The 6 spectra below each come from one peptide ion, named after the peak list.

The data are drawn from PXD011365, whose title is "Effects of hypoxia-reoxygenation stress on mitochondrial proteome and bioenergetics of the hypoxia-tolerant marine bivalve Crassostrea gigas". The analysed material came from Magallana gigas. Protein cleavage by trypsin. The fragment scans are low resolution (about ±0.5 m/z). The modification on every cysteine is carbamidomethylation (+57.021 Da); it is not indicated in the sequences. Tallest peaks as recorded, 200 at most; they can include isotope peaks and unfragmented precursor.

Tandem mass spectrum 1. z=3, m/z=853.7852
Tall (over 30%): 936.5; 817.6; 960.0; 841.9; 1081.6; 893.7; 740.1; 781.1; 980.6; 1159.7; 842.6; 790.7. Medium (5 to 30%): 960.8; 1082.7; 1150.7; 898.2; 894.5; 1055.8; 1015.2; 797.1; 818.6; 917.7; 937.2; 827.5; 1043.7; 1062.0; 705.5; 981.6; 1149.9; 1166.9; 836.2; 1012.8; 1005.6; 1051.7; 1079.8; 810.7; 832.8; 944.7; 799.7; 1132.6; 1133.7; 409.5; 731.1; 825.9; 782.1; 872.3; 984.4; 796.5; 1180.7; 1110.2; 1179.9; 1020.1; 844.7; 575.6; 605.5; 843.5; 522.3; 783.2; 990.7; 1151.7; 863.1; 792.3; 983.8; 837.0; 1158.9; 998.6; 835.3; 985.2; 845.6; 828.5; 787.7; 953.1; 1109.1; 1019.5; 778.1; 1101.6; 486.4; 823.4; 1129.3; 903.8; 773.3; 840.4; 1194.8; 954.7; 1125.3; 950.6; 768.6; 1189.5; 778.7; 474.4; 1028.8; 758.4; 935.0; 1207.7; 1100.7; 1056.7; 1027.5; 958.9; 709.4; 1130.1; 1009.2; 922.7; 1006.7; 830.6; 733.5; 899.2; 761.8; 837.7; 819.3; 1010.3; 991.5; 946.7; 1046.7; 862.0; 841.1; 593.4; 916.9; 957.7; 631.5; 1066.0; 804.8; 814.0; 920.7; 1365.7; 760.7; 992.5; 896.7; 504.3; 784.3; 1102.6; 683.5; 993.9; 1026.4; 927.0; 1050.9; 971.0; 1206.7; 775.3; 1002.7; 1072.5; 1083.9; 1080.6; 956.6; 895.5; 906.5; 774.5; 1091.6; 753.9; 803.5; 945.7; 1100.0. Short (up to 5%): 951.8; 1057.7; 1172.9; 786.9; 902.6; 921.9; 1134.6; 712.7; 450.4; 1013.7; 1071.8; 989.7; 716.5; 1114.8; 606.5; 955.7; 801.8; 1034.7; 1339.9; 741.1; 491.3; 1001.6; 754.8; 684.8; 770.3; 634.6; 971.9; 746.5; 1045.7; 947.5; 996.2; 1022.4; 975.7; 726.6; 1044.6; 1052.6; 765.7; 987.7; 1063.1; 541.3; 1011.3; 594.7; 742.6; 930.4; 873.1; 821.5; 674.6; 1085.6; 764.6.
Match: SYTAVACNLAVSQITYPFVLVSR, probable, 90%
Modifications: only the fixed ones; Elemental formula: C116H183N29O34S
Assignments: 409.5 is y7++, 474.4 is y4+, 522.3 is b5+, 593.4 is b6+, 705.5 is y12++, 740.1 is b14++, 790.7 is y14++ or b15++, 817.6 is y7+, 818.6 is y7+ isotope, 872.3 is b16++, 980.6 is b9+ or y8+, 984.4 is y17++, 1043.7 is b19++, 1081.6 is y9+, 1082.7 is y9+ isotope, 1132.6 is b11-H2O+, 1149.9 is b21++, 1150.7 is b11+, 1151.7 is b11+ isotope, 1194.8 is y10+, 1365.7 is b13+

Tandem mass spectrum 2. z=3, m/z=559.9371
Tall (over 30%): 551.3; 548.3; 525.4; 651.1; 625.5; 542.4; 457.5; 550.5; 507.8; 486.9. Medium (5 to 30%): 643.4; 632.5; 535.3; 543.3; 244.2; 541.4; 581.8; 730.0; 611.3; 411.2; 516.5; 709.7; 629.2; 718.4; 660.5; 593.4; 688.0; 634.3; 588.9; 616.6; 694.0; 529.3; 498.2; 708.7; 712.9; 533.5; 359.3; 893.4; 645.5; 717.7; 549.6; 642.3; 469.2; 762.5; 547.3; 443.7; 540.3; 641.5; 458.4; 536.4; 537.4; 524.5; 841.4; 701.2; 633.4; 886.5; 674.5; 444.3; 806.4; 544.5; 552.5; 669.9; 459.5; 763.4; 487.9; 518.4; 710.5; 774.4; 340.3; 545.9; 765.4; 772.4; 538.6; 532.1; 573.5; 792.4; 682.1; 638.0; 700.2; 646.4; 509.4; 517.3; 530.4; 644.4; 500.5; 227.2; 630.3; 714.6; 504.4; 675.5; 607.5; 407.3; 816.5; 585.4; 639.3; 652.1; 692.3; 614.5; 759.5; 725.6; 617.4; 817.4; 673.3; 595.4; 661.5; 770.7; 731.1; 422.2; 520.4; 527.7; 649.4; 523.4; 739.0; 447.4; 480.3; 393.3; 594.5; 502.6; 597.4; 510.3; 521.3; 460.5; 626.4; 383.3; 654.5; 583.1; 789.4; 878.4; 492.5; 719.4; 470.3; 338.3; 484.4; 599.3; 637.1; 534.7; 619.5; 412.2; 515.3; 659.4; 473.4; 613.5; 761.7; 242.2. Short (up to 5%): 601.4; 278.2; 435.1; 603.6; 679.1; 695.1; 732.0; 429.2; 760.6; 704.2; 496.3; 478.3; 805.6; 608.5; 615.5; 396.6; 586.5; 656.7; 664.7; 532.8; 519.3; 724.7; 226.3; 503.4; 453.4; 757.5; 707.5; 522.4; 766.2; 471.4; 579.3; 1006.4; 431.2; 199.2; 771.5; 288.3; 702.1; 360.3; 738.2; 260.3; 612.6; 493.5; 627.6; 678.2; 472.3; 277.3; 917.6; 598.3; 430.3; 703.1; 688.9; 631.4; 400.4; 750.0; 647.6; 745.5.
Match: EIDASIYNENGIDPK, secure, 99%
Modifications: none; Elemental formula: C72H112N18O28
Assignments: 244.2 is y2+, 359.3 is y3+, 360.3 is y3+ isotope, 411.2 is b4-H2O+, 412.2 is b4-H2O+ isotope, 429.2 is b4+, 498.2 is b5-H2O+, 516.5 is b5+ or y9-H2O++, 518.4 is b9++, 525.4 is y9++, 529.3 is y5+, 530.4 is y5+ isotope, 581.8 is y10++, 625.5 is y11++, 629.2 is b6+, 630.3 is b6+ isotope, 643.4 is y6+, 644.4 is y6+ isotope, 660.5 is b12++, 772.4 is y7+, 792.4 is b7+, 886.5 is y8+

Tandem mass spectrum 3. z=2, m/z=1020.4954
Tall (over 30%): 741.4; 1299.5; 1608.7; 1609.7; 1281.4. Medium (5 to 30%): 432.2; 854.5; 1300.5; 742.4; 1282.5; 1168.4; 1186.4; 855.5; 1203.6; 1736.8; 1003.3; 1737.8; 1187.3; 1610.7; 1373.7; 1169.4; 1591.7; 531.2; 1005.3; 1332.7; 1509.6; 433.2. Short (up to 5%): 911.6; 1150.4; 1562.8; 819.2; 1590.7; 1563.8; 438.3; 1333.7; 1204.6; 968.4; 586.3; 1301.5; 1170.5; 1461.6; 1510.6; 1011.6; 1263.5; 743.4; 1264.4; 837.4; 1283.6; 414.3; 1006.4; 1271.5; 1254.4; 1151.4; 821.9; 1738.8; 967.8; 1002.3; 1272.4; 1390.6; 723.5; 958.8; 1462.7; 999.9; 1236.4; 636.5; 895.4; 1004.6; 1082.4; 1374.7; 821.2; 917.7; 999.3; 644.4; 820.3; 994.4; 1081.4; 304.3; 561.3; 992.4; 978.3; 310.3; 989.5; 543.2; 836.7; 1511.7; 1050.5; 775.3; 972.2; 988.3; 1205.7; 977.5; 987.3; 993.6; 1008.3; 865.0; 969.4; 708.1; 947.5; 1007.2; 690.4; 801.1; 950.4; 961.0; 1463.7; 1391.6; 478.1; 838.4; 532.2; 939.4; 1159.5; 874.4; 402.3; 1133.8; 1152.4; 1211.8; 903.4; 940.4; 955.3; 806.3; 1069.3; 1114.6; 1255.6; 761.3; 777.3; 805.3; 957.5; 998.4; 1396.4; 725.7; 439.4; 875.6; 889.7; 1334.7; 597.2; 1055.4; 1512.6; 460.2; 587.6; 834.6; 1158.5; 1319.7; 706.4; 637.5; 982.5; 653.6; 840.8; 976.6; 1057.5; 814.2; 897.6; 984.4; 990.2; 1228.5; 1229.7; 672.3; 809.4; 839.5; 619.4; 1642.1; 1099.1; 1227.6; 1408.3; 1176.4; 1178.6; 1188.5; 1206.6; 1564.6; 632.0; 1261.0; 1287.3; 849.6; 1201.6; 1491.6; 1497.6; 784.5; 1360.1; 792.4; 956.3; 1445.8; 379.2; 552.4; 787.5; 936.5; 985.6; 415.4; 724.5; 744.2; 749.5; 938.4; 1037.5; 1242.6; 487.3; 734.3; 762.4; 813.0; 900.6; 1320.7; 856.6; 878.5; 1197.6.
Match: SMAGMTEEWYLPLVKPTS, secure, 99%
Modifications: none; Elemental formula: C92H142N20O28S2
Assignments: 432.2 is y4+, 433.2 is y4+ isotope, 531.2 is y5+, 532.2 is y5+ isotope, 723.5 is y7-H2O+, 724.5 is y7-H2O+ isotope, 741.4 is y7+, 742.4 is y7+ isotope, 819.2 is b8-H2O+, 820.3 is b8-H2O+ isotope, 854.5 is y8+, 855.5 is y8+ isotope, 911.6 is y16++, 1005.3 is b9-H2O+, 1006.4 is b9-H2O+ isotope, 1011.6 is precursor-H2O++, 1168.4 is b10-H2O+, 1169.4 is b10-H2O+ isotope, 1186.4 is b10+, 1187.3 is b10+ isotope, 1203.6 is y10+, 1204.6 is y10+ isotope, 1271.5 is a11+, 1281.4 is b11-H2O+, 1282.5 is b11-H2O+ isotope, 1299.5 is b11+, 1300.5 is b11+ isotope, 1332.7 is y11+, 1333.7 is y11+ isotope, 1461.6 is y12+, 1462.7 is y12+ isotope, 1509.6 is b13+, 1510.6 is b13+ isotope, 1562.8 is y13+, 1563.8 is y13+ isotope, 1590.7 is b14-H2O+, 1608.7 is b14+, 1609.7 is b14+ isotope, 1736.8 is b15+, 1737.8 is b15+ isotope

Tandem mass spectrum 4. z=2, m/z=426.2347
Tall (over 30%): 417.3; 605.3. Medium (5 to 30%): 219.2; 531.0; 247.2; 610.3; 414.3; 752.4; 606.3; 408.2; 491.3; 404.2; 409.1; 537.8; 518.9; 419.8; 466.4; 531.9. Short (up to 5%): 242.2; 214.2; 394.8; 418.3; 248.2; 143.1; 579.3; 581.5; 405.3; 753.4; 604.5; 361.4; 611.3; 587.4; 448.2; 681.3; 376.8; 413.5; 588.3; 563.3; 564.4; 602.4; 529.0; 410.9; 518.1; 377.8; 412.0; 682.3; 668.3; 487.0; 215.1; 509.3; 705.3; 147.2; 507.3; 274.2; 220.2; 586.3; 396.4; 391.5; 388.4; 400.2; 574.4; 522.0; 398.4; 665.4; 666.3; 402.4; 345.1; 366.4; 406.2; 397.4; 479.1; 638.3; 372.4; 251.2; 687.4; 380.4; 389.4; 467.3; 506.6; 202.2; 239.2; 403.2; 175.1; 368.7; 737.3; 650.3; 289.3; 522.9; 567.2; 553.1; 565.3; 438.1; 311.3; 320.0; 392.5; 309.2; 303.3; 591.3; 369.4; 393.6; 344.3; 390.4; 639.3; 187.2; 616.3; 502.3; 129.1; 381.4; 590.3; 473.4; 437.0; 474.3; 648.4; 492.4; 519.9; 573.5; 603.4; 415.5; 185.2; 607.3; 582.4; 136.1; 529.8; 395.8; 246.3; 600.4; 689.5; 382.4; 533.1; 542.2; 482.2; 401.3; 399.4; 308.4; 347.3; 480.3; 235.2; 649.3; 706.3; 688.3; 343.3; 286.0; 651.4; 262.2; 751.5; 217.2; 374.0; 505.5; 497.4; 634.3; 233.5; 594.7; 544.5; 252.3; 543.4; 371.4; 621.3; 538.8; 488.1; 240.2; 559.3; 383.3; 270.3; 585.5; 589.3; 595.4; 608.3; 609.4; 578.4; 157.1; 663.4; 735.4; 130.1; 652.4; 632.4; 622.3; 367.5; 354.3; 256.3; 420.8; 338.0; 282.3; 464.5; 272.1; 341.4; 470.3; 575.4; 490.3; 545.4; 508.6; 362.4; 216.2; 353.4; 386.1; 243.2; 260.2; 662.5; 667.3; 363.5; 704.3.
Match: VFNSGVTK, secure, 99%
Modifications: none; Elemental formula: C38H62N10O12
Assignments: 219.2 is a2+, 247.2 is b2+, 248.2 is y2+, 376.8 is y7++, 404.2 is y4+, 417.3 is precursor-H2O++, 448.2 is b4+, 491.3 is y5+, 492.4 is y5+ isotope, 605.3 is y6+, 606.3 is y6+ isotope, 752.4 is y7+, 753.4 is y7+ isotope

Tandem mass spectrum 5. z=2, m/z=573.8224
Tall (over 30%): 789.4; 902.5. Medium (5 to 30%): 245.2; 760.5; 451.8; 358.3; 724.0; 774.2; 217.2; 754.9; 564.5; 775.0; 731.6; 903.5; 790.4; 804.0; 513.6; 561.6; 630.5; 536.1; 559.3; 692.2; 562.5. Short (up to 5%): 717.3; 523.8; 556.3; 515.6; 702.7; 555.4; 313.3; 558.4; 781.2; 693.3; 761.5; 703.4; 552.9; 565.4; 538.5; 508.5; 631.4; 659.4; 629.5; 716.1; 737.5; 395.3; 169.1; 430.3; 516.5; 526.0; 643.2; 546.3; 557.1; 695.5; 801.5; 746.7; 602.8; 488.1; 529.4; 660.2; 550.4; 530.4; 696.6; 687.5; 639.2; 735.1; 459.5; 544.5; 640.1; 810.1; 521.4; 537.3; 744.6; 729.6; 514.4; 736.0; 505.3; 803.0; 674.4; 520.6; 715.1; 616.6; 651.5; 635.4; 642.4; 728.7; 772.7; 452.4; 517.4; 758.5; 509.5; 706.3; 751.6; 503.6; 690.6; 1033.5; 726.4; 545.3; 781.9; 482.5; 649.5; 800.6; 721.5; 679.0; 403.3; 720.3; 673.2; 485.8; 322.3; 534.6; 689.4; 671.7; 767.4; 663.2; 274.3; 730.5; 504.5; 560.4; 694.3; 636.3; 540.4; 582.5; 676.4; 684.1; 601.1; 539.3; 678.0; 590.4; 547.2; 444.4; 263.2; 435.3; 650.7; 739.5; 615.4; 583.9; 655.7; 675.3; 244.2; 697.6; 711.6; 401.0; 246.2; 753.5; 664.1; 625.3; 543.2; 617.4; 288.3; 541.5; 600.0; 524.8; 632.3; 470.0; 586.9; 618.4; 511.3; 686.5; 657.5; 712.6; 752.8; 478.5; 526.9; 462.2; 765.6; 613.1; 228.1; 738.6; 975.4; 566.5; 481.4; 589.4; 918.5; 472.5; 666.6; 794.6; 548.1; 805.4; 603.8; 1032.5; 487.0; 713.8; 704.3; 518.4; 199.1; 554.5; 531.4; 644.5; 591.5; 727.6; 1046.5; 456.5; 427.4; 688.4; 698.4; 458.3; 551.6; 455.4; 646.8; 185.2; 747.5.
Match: IMIPYVWPK, secure, 99%
Modifications: none; Elemental formula: C58H87N11O11S
Assignments: 217.2 is a2+, 245.2 is b2+, 358.3 is b3+, 430.3 is y3+, 451.8 is y7++, 529.4 is y4+, 564.5 is precursor-H2O++, 717.3 is b6+, 789.4 is y6+, 790.4 is y6+ isotope, 902.5 is y7+

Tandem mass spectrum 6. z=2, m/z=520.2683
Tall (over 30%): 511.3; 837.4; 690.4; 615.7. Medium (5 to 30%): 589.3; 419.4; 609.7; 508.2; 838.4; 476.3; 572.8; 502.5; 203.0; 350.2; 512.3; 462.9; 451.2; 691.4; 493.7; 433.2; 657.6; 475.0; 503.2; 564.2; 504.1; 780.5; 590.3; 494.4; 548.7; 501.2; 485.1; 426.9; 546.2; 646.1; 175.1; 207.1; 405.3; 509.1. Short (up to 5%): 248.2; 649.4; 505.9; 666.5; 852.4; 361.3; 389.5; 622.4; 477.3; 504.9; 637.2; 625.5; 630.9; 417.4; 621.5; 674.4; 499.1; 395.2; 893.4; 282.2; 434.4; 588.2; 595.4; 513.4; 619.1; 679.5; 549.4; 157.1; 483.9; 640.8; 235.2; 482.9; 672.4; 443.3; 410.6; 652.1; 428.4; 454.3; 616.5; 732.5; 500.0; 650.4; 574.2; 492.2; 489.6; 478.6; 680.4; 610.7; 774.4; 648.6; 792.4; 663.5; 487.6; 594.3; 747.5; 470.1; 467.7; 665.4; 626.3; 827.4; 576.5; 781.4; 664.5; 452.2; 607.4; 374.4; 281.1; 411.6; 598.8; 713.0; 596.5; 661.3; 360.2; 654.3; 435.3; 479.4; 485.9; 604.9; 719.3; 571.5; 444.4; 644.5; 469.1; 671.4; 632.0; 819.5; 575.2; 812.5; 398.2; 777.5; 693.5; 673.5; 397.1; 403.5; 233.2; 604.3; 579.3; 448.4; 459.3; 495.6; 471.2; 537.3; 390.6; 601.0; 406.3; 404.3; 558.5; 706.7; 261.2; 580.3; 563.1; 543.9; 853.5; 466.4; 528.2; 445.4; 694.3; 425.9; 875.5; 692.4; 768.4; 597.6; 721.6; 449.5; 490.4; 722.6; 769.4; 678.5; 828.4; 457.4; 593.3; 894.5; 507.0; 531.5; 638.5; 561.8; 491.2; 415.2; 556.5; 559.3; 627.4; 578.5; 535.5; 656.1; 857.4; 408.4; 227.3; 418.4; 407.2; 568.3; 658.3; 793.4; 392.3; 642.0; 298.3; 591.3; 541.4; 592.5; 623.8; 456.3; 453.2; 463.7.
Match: SDFTLDITK, secure, 99%
Modifications: none; Elemental formula: C46H74N10O17
Assignments: 175.1 is a2+, 203.0 is b2+, 248.2 is y2+, 350.2 is b3+, 361.3 is y3+, 419.4 is y7++, 451.2 is b4+, 452.2 is b4+ isotope, 476.3 is y4+, 477.3 is y4+ isotope, 511.3 is precursor-H2O++, 546.2 is b5-H2O+, 564.2 is b5+, 589.3 is y5+, 590.3 is y5+ isotope, 661.3 is b6-H2O+, 690.4 is y6+, 691.4 is y6+ isotope, 792.4 is b7+, 793.4 is b7+ isotope, 837.4 is y7+, 838.4 is y7+ isotope, 893.4 is b8+, 894.5 is b8+ isotope